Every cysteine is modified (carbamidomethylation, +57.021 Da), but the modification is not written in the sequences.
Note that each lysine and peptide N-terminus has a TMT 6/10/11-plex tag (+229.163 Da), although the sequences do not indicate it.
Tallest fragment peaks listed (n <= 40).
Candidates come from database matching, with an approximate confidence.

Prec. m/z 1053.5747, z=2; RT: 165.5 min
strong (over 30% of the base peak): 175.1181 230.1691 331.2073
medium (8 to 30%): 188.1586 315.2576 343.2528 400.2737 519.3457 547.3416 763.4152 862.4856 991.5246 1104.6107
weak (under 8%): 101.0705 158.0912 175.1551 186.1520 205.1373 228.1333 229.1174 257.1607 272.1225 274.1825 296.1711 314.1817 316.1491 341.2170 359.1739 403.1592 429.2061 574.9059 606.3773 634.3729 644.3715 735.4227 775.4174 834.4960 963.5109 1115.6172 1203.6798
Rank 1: LGFSEVELVQMVVDGVR (very strong)
PTMs: only the fixed ones
Share of listed intensity explained: 92%
Bonds covered: 13 of 16
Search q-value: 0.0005
Protein's organism: Sparus aurata
Peak labels:
  175.12 y1
  274.18 y2
  331.21 y3
  644.37 y6
  1115.62 y10
  343.25 b1
  400.27 b2
  547.34 b3
  634.37 b4
  763.42 b5
  862.49 b6
  991.52 b7
  1104.61 b8
  1203.68 b9
  158.09 y1-NH3
  257.16 y2-NH3
  314.18 y3-NH3
  429.21 y4-NH3
  315.26 a1
  519.35 a3
  606.38 a4
  735.42 a5
  834.50 a6
  228.13 int(VQ)
  229.12 int(EV)
  272.12 int(VDG)
  316.15 int(SEV)
  341.22 int(LVQ)
  359.17 int(VQM)
  101.07 imm Q
  230.17 cleaved tag

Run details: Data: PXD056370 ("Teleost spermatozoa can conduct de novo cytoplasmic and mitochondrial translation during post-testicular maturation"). Sample source (organism): Sparus aurata. enzyme=trypsin. MS/MS fragmentation: HCD.